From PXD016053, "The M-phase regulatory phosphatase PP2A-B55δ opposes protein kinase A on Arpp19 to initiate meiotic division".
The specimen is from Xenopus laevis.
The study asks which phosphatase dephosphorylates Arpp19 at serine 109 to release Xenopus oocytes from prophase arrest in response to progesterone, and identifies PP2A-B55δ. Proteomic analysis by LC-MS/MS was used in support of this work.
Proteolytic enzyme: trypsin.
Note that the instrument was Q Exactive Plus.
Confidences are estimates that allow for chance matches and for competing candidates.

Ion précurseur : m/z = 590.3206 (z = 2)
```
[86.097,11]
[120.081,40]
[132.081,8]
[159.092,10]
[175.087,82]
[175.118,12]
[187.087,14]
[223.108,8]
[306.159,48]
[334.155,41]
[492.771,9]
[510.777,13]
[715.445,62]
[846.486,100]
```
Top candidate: FWMGSVAILR
Conf.: 0.85
Other possibilities: something else 0.15
Modified residues: none | Calculated monoisotopic mass: 1178.6270 Da | Precursor error: -0.3 ppm | Explained intensity: 71% | Precursor neutral mass: 1178.627 Da | Residues whose order the peaks leave open: F1-W2, G4-L9
Assignments:
  86.10 immonium L/I
  120.08 immonium F
  159.09 immonium W
  175.12 y1
  306.16 a2
  334.16 b2
  715.45 y7
  846.49 y8